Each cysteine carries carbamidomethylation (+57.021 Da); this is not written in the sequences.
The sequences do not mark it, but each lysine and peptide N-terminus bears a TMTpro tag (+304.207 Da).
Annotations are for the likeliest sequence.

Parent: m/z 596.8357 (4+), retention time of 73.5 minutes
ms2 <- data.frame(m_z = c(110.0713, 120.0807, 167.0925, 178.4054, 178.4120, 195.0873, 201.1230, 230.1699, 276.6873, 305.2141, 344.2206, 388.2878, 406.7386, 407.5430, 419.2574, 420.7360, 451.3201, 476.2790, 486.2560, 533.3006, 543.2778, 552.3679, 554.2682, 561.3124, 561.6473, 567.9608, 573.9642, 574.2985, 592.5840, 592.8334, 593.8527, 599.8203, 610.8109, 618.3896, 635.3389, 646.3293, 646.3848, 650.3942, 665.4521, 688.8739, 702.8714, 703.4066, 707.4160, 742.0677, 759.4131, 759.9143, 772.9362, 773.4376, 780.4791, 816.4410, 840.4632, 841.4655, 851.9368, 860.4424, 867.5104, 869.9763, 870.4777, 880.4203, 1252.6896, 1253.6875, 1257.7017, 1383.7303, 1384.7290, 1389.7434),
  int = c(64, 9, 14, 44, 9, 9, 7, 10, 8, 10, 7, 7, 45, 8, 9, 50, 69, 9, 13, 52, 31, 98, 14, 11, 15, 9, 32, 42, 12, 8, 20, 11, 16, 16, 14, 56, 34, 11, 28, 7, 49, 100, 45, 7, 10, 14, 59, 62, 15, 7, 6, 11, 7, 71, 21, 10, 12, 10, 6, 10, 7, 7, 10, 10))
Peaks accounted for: -
Candidate peptides: none found

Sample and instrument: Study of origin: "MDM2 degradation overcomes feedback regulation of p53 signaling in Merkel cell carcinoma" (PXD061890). Taxon: Homo sapiens. The enzyme used for digestion was trypsin. Spectra were acquired by HCD fragmentation; the instrument was Orbitrap Fusion Lumos.